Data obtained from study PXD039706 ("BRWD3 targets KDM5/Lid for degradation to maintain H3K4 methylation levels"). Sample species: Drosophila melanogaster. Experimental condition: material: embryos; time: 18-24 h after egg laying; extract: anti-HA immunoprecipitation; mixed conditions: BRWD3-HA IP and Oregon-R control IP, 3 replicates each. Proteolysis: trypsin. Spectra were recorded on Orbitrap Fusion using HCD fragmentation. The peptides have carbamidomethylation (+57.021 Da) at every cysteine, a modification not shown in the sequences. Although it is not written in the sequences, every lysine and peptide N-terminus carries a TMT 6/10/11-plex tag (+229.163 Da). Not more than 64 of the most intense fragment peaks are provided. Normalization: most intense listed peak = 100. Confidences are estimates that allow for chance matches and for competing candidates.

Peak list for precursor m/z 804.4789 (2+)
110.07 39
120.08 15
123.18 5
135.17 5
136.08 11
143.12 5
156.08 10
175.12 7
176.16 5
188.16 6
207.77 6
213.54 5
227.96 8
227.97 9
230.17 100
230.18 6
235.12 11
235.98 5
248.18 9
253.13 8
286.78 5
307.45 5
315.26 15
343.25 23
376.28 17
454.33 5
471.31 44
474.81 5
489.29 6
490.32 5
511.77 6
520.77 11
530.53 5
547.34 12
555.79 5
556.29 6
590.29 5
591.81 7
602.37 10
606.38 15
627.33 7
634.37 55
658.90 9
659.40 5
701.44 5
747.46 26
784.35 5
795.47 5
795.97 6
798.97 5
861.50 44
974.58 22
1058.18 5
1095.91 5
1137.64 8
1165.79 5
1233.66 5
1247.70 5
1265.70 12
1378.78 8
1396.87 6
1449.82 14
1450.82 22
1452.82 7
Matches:
- LQYLNLSGNK: 99%
Modifications: only the fixed ones
Error: -1.0 ppm
Bonds covered: 9 of 9
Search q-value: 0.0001
Observed mass: 1606.943 Da
Order not fixed by the main ion series: none
Fragment annotation: 230.17 [tag ion], 634.37 [b3], 471.31 [b2], 861.50 [b5], 747.46 [b4], 343.25 [b1], 974.58 [b6], 376.28 [y1], 315.26 [a1], 606.38 [a3], 547.34 [y3], 1265.70 [y9], 136.08 [imm. Y], 1137.64 [y8], 795.97 [precursor-NH3++], 1247.70 [y9-H2O], 795.47 [precursor-H2O++], 490.32 [y2]